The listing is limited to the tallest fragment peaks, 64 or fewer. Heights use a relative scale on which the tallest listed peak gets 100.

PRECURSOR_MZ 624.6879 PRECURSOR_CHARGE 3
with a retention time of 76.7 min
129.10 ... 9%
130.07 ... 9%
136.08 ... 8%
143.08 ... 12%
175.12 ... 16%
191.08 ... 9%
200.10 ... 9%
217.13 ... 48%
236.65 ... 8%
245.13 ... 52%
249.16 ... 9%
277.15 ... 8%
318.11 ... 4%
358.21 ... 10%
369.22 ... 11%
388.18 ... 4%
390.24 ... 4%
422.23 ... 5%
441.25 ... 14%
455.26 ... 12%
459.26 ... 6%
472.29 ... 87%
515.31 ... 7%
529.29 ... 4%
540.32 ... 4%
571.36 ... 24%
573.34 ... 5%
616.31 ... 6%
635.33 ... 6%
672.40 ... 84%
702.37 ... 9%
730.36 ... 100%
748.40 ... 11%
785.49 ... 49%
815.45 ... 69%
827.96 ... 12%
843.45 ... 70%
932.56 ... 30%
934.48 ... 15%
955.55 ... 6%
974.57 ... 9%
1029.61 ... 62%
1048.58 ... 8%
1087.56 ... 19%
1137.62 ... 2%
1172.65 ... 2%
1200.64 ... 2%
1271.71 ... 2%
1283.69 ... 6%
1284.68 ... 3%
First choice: VRSWSNIPFITVPLSR
Confidence: very high, 99%
Not ruled out: none in contention
PTMs: none; Formula: C87H138N24O22; Intensity explained: 81%; Bond coverage: 10 of 15; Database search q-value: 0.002; Protein: Delta-1-pyrroline-5-carboxylate synthase (Aldh18a1, Q9Z110); Protein's organism: Mus musculus; Precursor neutral mass: 1871.042 Da; Termini: one end was not made by the enzyme
Assignments: 175.12 [y1+] | 217.13 [int. PF-CO] | 236.65 [y4++] | 245.13 [int. PF] | 358.21 [y3-NH3+] | 422.23 [b7++] | 455.26 [y4-NH3+] | 459.26 [int. PFIT] | 472.29 [y4+] | 515.31 [y9++] | 529.29 [b4+] | 571.36 [y5+] | 616.31 [b5+] | 672.40 [y6+] | 702.37 [a6+] | 730.36 [b6+] | 785.49 [y7+] | 815.45 [a7+] | 843.45 [b7+] | 932.56 [y8+] | 1029.61 [y9+] | 1087.56 [b9+] | 1172.65 [a10+] | 1200.64 [b10+] | 1283.69 [b11-H2O+] | 1284.68 [b11-NH3+]

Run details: In terms of species, the sample is from Mus musculus. Sample details: material: nuclear extract; extract: GFP-trap immunoprecipitate. Protease: trypsin. Recorded with HCD fragmentation (instrument: Q Exactive HF-X).